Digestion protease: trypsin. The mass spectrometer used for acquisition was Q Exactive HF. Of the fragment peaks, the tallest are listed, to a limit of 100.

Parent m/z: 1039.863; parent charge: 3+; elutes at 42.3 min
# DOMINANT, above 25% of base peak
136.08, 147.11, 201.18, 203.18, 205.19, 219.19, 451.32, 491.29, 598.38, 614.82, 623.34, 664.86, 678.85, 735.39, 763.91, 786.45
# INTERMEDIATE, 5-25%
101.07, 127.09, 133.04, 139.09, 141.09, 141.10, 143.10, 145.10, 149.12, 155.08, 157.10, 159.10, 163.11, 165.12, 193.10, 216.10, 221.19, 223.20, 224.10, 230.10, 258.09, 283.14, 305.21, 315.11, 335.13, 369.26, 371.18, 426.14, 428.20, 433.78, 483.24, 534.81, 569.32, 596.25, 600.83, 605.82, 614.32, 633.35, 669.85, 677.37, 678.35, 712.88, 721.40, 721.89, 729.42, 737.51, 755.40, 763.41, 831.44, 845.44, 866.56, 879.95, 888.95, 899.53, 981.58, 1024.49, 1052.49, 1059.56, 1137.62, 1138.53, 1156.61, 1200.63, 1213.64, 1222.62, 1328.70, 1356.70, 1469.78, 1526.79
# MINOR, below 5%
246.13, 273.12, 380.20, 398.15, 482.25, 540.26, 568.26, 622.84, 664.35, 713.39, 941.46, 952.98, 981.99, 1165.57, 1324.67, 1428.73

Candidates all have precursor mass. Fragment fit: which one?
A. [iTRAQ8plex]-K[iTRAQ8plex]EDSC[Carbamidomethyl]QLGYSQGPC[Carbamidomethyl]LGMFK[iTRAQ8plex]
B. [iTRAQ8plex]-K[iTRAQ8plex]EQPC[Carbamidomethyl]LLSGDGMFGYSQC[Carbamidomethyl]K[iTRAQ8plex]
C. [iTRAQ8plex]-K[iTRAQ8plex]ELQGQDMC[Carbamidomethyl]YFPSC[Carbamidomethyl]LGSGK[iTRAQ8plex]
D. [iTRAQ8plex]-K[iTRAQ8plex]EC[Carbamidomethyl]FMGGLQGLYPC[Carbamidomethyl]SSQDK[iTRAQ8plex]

Chosen: A ([iTRAQ8plex]-K[iTRAQ8plex]EDSC[Carbamidomethyl]QLGYSQGPC[Carbamidomethyl]LGMFK[iTRAQ8plex]).

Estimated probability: 99%
Matched peaks: [(451.32, "y1"), (598.38, "y2"), (729.42, "y3"), (786.45, "y4"), (899.53, "y5"), (1059.56, "y6"), (1156.61, "y7"), (1213.64, "y8"), (1428.73, "y10"), (737.51, "b1"), (369.26, "b1(2+)"), (866.56, "b2"), (433.78, "b2(2+)"), (981.58, "b3"), (491.29, "b3(2+)"), (534.81, "b4(2+)"), (614.82, "b5(2+)"), (1356.70, "b6"), (678.85, "b6(2+)"), (1469.78, "b7"), (735.39, "b7(2+)"), (1526.79, "b8"), (763.91, "b8(2+)"), (845.44, "b9(2+)"), (888.95, "b10(2+)"), (952.98, "b11(2+)"), (1324.67, "y9-17"), (605.82, "b5-18(2+)"), (669.85, "b6-18(2+)"), (755.40, "b8-17(2+)"), (879.95, "b10-18(2+)"), (1328.70, "a6"), (127.09, "int(GP-28)"), (155.08, "int(GP)"), (216.10, "int(SQ)"), (230.10, "int(PC[Carbamidomethyl]-28)"), (258.09, "int(PC[Carbamidomethyl])"), (273.12, "int(SQG)"), (283.14, "int(QGP)"), (315.11, "int(GPC[Carbamidomethyl])"), (371.18, "int(PC[Carbamidomethyl]L)"), (428.20, "int(GPC[Carbamidomethyl]L)"), (101.07, "immonium Q"), (133.04, "immonium C(cam)"), (136.08, "immonium Y"), (305.21, "whole tag")]